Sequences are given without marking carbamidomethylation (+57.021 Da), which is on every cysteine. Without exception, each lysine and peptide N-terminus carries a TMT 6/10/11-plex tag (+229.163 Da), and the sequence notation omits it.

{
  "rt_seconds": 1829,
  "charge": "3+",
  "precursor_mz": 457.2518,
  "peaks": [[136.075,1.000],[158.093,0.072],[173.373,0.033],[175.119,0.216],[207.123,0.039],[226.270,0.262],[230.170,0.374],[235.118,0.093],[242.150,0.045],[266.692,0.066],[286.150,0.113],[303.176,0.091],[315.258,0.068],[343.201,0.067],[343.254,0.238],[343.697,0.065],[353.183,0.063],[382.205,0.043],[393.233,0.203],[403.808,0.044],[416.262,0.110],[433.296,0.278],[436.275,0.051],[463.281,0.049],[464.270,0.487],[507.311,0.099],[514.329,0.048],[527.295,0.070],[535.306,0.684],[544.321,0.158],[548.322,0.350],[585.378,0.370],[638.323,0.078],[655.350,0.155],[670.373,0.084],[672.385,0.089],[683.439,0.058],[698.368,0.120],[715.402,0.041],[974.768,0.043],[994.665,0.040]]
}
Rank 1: YAAYQQLQR
Estimated probability: 0.99
Elemental formula: C59[13C]4H97N16[15N]O17
Monoisotopic mass: 1368.7353 Da
Precursor error: -1.3 ppm
Share of listed intensity explained: 63%
From protein: Sulfiredoxin-1 (SRXN1, Q9BYN0)
Protein positions: 102-110
Explained peaks:
- 175.119: y1 +R
- 303.176: y2 +Q
- 416.262: y3 +L
- 544.321: y4 +Q
- 672.385: y5 +Q
- 393.233: b1 +Y
- 464.270: b2 +A
- 535.306: b3 +A
- 698.368: b4 +Y
- 158.093: y1-NH3
- 286.150: y2-NH3
- 527.295: y4-NH3
- 655.350: y5-NH3
- 436.275: a2
- 507.311: a3
- 670.373: a4
- 242.150: int(QL)
- 136.075: imm(Y)
- 230.170: tag ion

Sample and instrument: The sample derives from Homo sapiens. Sample details: strain: SaOS-2; material: osteosarcoma cells; tmt mix: MST4 overexpression and empty vector control, three replicates each. The protein sample was treated with trypsin for digestion. How were the spectra acquired? On Orbitrap Fusion, using HCD.